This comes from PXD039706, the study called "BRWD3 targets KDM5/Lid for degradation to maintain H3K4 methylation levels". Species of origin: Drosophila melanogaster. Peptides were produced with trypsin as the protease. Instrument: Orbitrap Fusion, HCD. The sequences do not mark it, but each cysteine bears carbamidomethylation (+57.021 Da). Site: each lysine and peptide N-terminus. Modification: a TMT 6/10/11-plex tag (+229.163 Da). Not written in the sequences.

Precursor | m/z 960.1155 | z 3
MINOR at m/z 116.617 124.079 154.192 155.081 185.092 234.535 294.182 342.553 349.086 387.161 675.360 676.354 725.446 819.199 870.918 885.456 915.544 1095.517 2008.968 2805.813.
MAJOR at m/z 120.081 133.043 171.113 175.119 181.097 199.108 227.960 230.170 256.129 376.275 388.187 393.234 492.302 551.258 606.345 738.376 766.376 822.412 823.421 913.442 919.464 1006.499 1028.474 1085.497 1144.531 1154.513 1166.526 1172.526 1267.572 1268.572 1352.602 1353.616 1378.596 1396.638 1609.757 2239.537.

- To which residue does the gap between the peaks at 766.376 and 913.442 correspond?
  The gap amounts to 147.066; the matching residue is phenylalanine (F) at residue mass 147.068.

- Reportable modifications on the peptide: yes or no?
  No, none.

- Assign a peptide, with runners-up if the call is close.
  YVNCFDGSPTIQTCSPGTLFNDR - 99%

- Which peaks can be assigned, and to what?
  [(766.376, "b4"), (1172.526, "b8"), (919.464, "y8"), (175.119, "y1"), (606.345, "b3"), (120.081, "immonium F"), (181.097, "PT-H2O internal"), (1268.572, "y11 iso1"), (171.113, "PT-CO internal"), (1028.474, "b6"), (1085.497, "b7"), (393.234, "b1"), (230.170, "tag ion"), (1267.572, "y11"), (133.043, "immonium C(cam)"), (1144.531, "a8"), (1166.526, "y10"), (199.108, "PT internal"), (492.302, "b2"), (1154.513, "b8-H2O"), (913.442, "b5"), (551.258, "y4"), (1006.499, "y9"), (1609.757, "y14"), (256.129, "PGT internal"), (1378.596, "y12-NH3"), (823.421, "y7 iso1"), (822.412, "y7"), (738.376, "a4"), (185.092, "SP internal"), (387.161, "y3-NH3"), (155.081, "PG internal")]

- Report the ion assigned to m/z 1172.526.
  The peak at m/z 1172.526 is assigned to b8, which represents the first 8 residues (YVNCFDGS), charge 1+.